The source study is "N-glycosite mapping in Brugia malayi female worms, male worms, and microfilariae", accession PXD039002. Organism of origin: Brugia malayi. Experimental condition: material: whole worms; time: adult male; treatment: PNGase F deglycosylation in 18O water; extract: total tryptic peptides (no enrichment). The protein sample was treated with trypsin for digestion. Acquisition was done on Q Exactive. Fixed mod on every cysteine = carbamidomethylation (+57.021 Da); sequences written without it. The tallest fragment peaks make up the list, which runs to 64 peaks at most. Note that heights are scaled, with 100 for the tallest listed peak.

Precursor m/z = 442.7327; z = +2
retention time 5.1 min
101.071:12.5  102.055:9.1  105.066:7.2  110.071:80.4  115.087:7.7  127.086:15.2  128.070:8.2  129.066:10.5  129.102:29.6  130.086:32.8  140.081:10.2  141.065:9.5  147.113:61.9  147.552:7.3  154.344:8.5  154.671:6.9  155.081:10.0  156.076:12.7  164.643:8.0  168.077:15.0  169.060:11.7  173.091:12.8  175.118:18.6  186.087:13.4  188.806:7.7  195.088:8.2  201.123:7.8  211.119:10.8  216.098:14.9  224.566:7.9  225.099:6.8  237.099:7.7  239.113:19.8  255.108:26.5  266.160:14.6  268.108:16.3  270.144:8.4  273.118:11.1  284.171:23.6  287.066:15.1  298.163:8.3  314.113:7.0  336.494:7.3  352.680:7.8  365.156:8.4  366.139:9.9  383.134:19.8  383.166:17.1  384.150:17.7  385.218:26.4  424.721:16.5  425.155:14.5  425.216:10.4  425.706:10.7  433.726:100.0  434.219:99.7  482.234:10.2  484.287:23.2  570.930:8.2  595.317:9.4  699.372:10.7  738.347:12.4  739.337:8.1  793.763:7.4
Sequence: QGSQVTHK
Reliability: confident, 99%
Other contenders: -
Modified residues: none
Monoisotopic mass: 883.4512 Da
Error: -0.4 ppm
Matched intensity: 66%
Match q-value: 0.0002
Neutral mass: 883.451 Da
Order not fixed by the main ion series: Q1-G2
Labelled peaks:
ion	m/z
a1+	101.071
Imm-H	110.071
y1-H2O+	129.102
y1-NH3+	130.086
y1+	147.113
b2-H2O+	168.077
b2-NH3+	169.060
b2+	186.087
internal-VT	201.123
internal-TH-CO	211.119
internal-SQ	216.098
internal-TH	239.113
b3-H2O+	255.108
y2-H2O+	266.160
b3+	273.118
y2+	284.171
y5-NH3++	298.163
b4-H2O+	383.166
b4-NH3+	384.150
y3+	385.218
prec-H2O++	433.726
prec-NH3++	434.219
b5-H2O+	482.234
y4+	484.287
y5-NH3+	595.317
y6+	699.372
b7+	738.347